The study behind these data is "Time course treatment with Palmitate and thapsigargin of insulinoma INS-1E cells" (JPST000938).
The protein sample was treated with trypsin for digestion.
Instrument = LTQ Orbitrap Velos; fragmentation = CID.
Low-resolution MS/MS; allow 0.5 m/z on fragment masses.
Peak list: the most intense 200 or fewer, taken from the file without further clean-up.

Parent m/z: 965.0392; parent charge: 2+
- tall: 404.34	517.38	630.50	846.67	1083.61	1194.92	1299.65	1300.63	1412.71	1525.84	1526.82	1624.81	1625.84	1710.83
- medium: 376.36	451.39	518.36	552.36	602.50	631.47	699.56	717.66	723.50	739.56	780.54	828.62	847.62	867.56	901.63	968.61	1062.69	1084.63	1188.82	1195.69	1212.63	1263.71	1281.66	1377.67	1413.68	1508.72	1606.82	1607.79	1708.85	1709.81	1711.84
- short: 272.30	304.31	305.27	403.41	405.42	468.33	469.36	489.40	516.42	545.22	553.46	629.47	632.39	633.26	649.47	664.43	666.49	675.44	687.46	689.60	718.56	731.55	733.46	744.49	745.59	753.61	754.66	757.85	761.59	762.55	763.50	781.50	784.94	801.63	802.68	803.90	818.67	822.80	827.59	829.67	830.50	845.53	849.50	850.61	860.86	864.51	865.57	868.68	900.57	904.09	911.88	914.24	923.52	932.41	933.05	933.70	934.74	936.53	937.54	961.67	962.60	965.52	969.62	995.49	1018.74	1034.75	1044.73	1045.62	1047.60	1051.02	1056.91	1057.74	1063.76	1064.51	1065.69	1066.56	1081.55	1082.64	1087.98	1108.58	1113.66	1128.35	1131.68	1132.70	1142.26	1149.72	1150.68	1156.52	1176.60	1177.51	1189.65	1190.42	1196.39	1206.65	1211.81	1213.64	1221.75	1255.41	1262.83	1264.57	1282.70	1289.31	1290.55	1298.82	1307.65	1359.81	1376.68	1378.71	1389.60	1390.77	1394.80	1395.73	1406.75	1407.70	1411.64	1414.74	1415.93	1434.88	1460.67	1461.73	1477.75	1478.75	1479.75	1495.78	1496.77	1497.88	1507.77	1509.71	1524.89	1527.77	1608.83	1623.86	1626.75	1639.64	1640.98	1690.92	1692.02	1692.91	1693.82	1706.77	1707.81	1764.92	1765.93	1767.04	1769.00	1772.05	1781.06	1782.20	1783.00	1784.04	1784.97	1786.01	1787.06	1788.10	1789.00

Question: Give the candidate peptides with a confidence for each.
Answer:
1) (+304.21)-VLLSEDTSGGNTK(+304.21) (99%)

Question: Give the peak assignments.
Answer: {"404.34": "b1", "1525.84": "y12", "517.38": "b2", "1299.65": "y10", "630.50": "b3", "1412.71": "y11", "1300.63": "y10+i", "1526.82": "y12+i", "846.67": "b5", "1083.61": "y8", "1212.63": "y9", "968.61": "y7", "867.56": "y6", "1413.68": "y11+i", "780.54": "y5", "451.39": "y1", "631.47": "b3+i", "1062.69": "b7", "376.36": "a1", "602.50": "a3", "717.66": "b4", "1377.67": "b11", "828.62": "b5-H2O", "699.56": "b4-H2O", "1281.66": "y10-H2O", "518.36": "b2+i", "1508.72": "y12-NH3", "1084.63": "y8+i", "847.62": "b5+i", "552.36": "y2", "1263.71": "b10", "723.50": "y4", "1478.75": "b12", "405.42": "b1+i", "969.62": "y7+i", "1213.64": "y9+i", "1131.68": "b8-H2O", "1378.71": "b11+i", "666.49": "y3", "961.67": "b6", "1206.65": "b9", "489.40": "a2", "1149.72": "b8", "1264.57": "b10+i", "1044.73": "b7-H2O", "1063.76": "b7+i", "781.50": "y5+i", "1479.75": "b12+i", "1045.62": "b7-H2O+i", "962.60": "b6+i", "868.68": "y6+i", "649.47": "y3-NH3", "829.67": "b5-H2O+i", "818.67": "a5", "1150.68": "b8+i", "718.56": "b4+i", "1395.73": "y11-NH3", "553.46": "y2+i", "849.50": "y6-H2O", "1509.71": "y12-NH3+i", "1359.81": "b11-H2O", "1132.70": "b8-H2O+i", "1394.80": "y11-H2O"}

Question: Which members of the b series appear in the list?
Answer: b1, b2, b3, b4, b5, b6, b7, b8, b9, b10, b11 and b12.

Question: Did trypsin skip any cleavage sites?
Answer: None were missed.